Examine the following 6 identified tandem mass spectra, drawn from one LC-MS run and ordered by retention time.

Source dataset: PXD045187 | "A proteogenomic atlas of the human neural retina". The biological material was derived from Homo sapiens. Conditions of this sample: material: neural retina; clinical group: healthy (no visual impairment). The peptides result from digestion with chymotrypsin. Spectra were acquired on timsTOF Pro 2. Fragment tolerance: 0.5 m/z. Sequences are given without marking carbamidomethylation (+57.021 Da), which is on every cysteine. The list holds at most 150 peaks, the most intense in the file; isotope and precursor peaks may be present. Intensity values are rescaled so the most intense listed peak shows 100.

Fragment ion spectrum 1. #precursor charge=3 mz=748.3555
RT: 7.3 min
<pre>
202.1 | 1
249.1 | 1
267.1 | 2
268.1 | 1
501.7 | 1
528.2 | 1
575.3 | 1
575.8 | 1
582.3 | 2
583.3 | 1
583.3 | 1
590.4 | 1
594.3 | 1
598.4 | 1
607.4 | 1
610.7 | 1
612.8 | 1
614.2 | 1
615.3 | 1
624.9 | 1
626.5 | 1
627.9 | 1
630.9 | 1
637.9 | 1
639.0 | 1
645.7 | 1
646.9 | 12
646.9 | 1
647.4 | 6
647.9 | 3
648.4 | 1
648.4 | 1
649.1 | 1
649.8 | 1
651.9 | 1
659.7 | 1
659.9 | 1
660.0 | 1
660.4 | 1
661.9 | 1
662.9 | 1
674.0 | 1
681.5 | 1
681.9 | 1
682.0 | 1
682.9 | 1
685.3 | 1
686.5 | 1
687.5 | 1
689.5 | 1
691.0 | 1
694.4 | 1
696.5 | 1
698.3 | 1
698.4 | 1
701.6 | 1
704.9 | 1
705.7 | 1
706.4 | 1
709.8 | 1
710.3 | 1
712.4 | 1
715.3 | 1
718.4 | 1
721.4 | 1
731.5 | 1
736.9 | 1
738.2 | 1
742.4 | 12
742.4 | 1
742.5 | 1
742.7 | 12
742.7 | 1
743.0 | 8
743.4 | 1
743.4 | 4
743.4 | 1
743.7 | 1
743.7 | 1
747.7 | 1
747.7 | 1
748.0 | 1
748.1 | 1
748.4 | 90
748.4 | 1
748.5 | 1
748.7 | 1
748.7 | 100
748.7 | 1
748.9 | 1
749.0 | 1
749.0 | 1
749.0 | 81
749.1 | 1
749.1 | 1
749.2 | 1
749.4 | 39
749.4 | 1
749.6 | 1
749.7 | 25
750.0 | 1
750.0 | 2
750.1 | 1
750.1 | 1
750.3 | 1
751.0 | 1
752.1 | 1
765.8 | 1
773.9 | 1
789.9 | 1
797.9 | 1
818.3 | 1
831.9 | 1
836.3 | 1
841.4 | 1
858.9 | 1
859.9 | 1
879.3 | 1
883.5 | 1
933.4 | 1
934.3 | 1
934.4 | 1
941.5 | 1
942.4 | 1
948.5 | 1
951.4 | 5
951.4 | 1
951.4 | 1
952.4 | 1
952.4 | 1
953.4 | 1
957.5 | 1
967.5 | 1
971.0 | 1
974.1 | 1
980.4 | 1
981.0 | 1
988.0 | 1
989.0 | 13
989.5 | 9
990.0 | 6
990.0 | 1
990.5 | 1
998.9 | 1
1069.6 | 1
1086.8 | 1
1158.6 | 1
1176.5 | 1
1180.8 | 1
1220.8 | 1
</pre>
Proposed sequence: EHPDEVEDPKNKKDAKSNY, probability 0.99
Elemental formula: C95H147N27O36
Monoisotopic mass: 2242.0502 Da
Share of listed intensity explained: 9%
Protein match: Small acidic protein (SMAP, O00193)
Location: 155-173
Order not shown by the fragments: E1-H2, P3-E7, P9-K10, K12-D14, A15-Y19
Explained peaks: 989.0 -> y17++; 742.7 -> p-H2O+++; 646.9 -> y11++; 951.4 -> b8; 267.1 -> b2; 582.3 -> y5; 953.4 -> y8; 583.3 -> y5 isotope; 1176.5 -> b10; 836.3 -> b7

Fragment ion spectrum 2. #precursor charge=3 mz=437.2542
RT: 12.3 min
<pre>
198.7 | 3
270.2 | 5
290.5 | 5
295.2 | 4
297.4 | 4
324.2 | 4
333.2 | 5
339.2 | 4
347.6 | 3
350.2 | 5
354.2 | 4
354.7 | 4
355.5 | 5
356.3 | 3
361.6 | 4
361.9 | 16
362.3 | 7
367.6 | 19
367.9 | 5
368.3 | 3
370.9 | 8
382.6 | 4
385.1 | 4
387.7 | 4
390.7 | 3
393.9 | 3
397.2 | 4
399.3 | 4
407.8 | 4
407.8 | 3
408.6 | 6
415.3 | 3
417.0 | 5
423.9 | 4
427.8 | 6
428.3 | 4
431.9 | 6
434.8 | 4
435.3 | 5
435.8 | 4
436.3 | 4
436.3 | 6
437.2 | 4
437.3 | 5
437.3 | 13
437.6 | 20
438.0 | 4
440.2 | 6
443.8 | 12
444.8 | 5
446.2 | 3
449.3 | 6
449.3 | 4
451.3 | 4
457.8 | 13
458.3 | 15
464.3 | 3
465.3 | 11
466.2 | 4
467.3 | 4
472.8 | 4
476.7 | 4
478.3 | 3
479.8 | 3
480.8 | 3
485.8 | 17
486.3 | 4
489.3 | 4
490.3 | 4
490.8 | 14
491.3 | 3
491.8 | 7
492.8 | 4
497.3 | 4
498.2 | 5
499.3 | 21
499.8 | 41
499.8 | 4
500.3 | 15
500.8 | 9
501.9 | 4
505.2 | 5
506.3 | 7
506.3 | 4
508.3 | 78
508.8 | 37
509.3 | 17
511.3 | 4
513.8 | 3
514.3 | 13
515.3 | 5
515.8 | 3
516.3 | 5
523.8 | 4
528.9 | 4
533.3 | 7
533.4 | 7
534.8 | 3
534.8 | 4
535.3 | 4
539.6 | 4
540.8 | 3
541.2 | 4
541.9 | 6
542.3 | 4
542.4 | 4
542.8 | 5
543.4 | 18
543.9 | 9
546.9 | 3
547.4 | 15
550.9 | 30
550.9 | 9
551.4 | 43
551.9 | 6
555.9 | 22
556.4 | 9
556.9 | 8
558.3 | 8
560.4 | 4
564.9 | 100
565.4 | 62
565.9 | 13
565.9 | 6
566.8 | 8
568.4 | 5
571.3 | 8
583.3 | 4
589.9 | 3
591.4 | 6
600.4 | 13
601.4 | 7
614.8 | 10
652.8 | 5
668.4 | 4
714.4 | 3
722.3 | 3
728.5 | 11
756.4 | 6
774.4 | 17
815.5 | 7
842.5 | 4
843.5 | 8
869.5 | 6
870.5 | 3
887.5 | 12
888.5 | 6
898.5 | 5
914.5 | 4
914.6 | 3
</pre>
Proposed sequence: KISRDKSVTIY, probability 0.99
Elemental formula: C58H100N16O18
Monoisotopic mass: 1308.7402 Da
Share of listed intensity explained: 21%
Protein match: S-arrestin (SAG, P10523)
Location: 19-29
Order not shown by the fragments: K1-D5
Explained peaks: 564.9 -> b10++; 508.3 -> b9++; 555.9 -> b10-H2O++; 499.3 -> b9-H2O++; 457.8 -> b8++; 600.4 -> b5; 728.5 -> b6; 815.5 -> b7; 295.2 -> y2; 914.5 -> b8

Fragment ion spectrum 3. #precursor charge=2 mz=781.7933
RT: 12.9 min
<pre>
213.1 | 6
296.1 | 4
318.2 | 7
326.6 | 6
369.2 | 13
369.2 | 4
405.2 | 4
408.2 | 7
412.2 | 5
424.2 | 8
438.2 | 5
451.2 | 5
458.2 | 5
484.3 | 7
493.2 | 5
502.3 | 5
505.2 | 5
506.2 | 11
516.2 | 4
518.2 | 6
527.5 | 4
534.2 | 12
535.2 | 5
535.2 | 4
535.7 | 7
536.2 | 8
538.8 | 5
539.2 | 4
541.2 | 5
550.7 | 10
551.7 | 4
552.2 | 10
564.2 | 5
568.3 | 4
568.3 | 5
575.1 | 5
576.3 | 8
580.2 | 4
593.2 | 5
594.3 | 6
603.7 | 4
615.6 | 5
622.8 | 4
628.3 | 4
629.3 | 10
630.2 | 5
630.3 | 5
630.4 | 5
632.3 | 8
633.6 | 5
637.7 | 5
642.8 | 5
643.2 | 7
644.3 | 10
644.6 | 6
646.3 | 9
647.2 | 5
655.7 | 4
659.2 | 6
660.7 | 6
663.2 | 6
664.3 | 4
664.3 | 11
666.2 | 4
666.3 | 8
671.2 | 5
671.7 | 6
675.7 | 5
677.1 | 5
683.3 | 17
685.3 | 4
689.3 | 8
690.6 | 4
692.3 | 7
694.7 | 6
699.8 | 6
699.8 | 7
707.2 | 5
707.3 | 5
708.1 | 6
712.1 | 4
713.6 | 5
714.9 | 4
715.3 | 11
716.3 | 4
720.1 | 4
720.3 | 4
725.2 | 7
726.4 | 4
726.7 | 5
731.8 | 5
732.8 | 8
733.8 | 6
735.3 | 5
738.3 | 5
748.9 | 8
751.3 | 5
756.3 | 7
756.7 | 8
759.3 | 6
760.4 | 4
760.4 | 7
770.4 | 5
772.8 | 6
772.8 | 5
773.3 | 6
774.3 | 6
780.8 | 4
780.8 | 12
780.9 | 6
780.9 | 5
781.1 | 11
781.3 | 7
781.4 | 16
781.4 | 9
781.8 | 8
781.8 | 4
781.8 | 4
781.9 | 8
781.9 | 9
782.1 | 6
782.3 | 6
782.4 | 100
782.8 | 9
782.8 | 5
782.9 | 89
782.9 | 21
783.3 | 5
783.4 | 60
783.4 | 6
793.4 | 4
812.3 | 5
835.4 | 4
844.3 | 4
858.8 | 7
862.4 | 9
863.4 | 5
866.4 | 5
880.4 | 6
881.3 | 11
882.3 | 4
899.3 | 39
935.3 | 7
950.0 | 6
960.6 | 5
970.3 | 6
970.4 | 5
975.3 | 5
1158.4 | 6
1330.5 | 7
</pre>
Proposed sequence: SSTESTASEM[+15.9949]QEEM, probability 0.90; or SSTESTASEMQEEM[+15.9949], probability 0.10
Elemental formula: C58H95N15O31S2
Monoisotopic mass: 1561.5760 Da
Share of listed intensity explained: 13%
Protein match: A-kinase anchor protein 12 (AKAP12, Q02952)
Location: 644-657
Order not shown by the fragments: S1-E4, S5-T6, E12-M14
Explained peaks, assuming the first: 899.3 -> y7; 683.3 -> y5; 664.3 -> b7; 646.3 -> b7-H2O; 862.4 -> b9-H2O; 536.2 -> y4; 408.2 -> y3; 1158.4 -> y10; 880.4 -> b9; 970.3 -> y8; 772.8 -> p-H2O++; 751.3 -> b8; 812.3 -> y6; 863.4 -> b9-H2O isotope; 647.2 -> b7-H2O isotope; 593.2 -> b6; 405.2 -> b4

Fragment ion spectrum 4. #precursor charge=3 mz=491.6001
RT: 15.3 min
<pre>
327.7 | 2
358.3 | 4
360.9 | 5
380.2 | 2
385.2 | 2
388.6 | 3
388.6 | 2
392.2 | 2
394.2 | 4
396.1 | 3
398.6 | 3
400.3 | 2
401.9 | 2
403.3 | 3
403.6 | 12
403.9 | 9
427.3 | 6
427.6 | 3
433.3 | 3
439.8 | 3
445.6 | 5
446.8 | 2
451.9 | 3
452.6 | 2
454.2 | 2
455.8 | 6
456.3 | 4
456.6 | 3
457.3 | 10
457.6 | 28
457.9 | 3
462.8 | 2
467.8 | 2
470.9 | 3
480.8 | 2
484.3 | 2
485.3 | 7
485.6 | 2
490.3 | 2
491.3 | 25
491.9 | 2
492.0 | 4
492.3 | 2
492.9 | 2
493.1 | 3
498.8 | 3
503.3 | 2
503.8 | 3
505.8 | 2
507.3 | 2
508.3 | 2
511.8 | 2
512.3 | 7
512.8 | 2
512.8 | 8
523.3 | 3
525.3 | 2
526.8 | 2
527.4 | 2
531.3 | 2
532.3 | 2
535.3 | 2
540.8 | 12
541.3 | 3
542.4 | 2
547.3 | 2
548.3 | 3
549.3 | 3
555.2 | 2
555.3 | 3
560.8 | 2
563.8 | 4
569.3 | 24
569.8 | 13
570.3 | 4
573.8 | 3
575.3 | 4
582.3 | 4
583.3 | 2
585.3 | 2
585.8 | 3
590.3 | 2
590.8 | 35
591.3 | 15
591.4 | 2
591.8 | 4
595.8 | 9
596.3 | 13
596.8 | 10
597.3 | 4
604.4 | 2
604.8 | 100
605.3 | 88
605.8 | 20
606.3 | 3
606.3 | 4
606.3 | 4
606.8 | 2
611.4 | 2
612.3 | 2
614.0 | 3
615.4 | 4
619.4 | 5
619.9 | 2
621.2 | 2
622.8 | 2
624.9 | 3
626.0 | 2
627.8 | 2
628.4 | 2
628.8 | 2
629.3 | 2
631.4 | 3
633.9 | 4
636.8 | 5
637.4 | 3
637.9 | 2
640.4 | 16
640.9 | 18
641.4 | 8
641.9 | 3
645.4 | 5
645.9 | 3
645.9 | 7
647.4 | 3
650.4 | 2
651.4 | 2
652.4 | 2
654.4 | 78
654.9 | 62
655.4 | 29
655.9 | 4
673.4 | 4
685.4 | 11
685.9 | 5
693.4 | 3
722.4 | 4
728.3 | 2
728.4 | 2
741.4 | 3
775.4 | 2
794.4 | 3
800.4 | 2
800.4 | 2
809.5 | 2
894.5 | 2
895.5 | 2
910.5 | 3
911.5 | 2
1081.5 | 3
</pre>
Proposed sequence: KTKEQASHLGGAVF, probability 0.99
Elemental formula: C65H105N19O20
Monoisotopic mass: 1471.7783 Da
Share of listed intensity explained: 24%
Protein match: Beta-synuclein (SNCB, Q16143)
Location: 58-71
Order not shown by the fragments: K1-K3, E4-Q5, A6-H8, L9-G10
Explained peaks: 604.8 -> b12++; 654.4 -> b13++; 569.3 -> b11++; 540.8 -> b10++; 403.6 -> b12+++; 595.8 -> b12-H2O++; 358.3 -> b3; 615.4 -> b5; 910.5 -> b8

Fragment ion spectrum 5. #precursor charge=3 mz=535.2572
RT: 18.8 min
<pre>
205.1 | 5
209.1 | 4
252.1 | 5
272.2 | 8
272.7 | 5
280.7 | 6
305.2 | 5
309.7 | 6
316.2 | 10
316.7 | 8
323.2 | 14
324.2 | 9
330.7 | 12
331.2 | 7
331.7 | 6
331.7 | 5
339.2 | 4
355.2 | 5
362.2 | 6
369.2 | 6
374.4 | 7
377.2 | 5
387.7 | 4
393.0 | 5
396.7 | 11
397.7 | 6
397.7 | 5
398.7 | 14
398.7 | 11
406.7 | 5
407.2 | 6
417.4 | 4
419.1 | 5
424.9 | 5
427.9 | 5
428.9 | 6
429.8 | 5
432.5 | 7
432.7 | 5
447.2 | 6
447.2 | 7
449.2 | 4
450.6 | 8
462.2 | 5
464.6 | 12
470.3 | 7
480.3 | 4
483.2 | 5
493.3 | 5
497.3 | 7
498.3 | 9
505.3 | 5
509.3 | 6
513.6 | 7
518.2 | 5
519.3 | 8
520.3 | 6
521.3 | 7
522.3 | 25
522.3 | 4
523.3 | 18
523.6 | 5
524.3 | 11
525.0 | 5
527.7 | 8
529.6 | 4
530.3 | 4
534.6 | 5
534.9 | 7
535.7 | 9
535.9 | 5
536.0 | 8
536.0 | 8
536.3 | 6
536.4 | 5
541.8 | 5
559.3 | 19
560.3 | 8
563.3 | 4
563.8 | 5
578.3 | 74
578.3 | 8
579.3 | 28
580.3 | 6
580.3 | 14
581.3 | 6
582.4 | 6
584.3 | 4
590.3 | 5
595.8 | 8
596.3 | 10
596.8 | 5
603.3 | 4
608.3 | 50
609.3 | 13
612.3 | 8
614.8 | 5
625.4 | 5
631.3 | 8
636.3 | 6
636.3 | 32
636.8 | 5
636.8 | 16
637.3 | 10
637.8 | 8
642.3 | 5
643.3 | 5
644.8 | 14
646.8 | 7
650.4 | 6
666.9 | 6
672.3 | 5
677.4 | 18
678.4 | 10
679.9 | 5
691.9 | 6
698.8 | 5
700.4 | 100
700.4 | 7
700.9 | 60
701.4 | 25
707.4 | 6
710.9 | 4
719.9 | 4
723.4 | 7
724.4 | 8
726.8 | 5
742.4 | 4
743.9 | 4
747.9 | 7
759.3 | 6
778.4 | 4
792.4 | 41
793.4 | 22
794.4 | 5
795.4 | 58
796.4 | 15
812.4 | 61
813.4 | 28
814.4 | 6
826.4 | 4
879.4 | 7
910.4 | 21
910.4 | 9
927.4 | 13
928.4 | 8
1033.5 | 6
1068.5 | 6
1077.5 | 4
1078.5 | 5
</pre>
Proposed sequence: AHNPTGVDPRPEQW, probability 0.99
Elemental formula: C70H102N22O22
Monoisotopic mass: 1602.7539 Da
Share of listed intensity explained: 38%
Protein match: Aspartate aminotransferase, mitochondrial (GOT2, P00505)
Location: 213-226
Order not shown by the fragments: A1-H2, P4-T5, P9-R10
Explained peaks: 700.4 -> b13++; 578.3 -> b6; 812.4 -> y6; 795.4 -> y6-NH3; 792.4 -> b8; 636.3 -> b12++; 813.4 -> y6 isotope; 793.4 -> b8 isotope; 910.4 -> y7-NH3; 559.3 -> y4; 677.4 -> b7; 796.4 -> y6-NH3 isotope; 323.2 -> b3; 927.4 -> y7; 464.6 -> y7++; 396.7 -> b8++; 316.2 -> y2-NH3; 678.4 -> b7 isotope; 928.4 -> y7 isotope; 521.3 -> b5; 205.1 -> y1; 462.2 -> y3; 209.1 -> b2

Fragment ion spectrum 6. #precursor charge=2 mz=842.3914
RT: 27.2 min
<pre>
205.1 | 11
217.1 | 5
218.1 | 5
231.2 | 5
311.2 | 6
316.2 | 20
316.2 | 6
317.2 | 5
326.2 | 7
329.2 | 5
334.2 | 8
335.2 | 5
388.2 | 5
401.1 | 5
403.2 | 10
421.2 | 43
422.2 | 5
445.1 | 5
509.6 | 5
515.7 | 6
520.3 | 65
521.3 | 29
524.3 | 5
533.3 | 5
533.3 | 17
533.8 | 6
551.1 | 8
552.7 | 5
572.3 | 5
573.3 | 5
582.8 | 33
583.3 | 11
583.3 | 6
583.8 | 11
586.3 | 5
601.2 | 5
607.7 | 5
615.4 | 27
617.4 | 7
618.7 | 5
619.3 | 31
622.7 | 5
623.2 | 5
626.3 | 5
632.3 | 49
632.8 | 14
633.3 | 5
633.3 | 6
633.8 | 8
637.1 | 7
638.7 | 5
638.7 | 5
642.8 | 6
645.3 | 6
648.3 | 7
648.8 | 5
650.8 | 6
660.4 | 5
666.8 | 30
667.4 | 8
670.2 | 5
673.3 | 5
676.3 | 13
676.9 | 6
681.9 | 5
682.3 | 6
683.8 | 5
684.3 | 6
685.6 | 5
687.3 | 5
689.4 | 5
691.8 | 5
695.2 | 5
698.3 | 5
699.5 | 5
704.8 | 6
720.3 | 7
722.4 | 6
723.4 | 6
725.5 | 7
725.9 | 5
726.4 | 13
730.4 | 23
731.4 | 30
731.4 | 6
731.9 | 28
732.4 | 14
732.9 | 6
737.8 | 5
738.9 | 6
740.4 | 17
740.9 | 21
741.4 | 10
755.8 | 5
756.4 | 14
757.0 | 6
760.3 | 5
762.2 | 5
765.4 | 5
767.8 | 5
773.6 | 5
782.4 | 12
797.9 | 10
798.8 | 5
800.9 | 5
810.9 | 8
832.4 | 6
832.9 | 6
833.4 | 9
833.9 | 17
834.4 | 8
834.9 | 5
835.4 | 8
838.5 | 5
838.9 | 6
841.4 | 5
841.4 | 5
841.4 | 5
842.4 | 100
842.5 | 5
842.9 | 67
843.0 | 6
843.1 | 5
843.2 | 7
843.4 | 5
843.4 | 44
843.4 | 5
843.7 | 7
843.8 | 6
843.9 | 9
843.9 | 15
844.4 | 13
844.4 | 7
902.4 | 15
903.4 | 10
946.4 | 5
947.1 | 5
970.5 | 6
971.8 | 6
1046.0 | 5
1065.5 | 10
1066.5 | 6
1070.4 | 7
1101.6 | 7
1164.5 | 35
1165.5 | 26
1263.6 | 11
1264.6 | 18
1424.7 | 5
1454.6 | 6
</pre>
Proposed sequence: TASKQVDGDYVVSEW, probability 0.99
Elemental formula: C74H110N18O27
Monoisotopic mass: 1682.7788 Da
Share of listed intensity explained: 32%
Protein match: Phytanoyl-CoA hydroxylase-interacting protein-like (PHYHIPL, Q96FC7)
Location: 136-150
Order not shown by the fragments: T1-A2, Q5-V6, G8-D9
Explained peaks: 520.3 -> y4; 632.3 -> b12++; 421.2 -> y3; 1164.5 -> b11; 582.8 -> b11++; 619.3 -> y5; 521.3 -> y4 isotope; 615.4 -> b6; 1165.5 -> b11 isotope; 730.4 -> b7; 316.2 -> y2-H2O; 902.4 -> b9; 756.4 -> y13++; 782.4 -> y6; 205.1 -> y1; 1263.6 -> b12; 403.2 -> y3-H2O; 1065.5 -> b10; 903.4 -> b9 isotope; 833.4 -> p-H2O++; 334.2 -> y2; 1066.5 -> b10 isotope; 1424.7 -> y12; 388.2 -> b4; 422.2 -> y3 isotope